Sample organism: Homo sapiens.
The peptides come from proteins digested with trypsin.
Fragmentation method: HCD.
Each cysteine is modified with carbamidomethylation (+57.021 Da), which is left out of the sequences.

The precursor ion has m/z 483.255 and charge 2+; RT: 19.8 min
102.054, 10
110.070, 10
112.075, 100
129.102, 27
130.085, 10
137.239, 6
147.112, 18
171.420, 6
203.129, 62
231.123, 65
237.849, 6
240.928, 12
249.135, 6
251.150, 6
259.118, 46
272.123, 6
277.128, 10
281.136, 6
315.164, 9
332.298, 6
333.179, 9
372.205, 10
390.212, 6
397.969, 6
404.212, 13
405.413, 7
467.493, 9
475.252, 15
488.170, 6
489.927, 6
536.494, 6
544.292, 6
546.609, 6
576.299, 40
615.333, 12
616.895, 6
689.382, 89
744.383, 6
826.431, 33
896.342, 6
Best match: [Acetyl]-PHITAAEGK (0.99)
Mods: acetylation on the N-terminus
Bonds covered: 7 of 8
Source protein: MICOS complex subunit MIC60 (IMMT, Q16891)
Stretches of unproven order: E7-G8
Assigned peaks: 112.08 = a1, 689.38 = y7, 259.12 = b2-H2O, 576.30 = y6, 826.43 = y8, 129.10 = y1-H2O, 147.11 = y1, 475.25 = y5, 404.21 = y4, 615.33 = b6-H2O, 277.13 = b2, 372.21 = b3-H2O, 102.05 = imm. E, 130.09 = y1-NH3, 110.07 = imm. H, 315.16 = y3-H2O, 333.18 = y3, 272.12 = int(AAE), 544.29 = b5-H2O, 251.15 = int(HI), 249.14 = a2, 390.21 = b3